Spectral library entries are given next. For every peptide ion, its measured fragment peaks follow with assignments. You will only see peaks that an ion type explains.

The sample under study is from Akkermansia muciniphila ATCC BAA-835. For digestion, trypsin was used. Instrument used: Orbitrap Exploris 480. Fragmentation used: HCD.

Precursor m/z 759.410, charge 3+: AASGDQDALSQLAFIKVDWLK
101.07 24 Imm-Q
115.09 84 a2
120.08 66 Imm-F
129.10 100 y1-H2O
143.08 77 b2
147.11 34 y1
260.09 28 internal-SGD
446.28 28 y3
544.27 29 y4-NH3
660.38 28 y5
780.97 35 y13^2+
788.46 48 y6
816.47 64 y14^2+
874.00 49 y15^2+
901.55 24 y7
929.52 26 y16-NH3^2+
938.03 29 y16^2+
1048.61 47 y8
1119.66 55 y9
1232.73 31 y10
1447.83 31 y12
Est. probability: 90%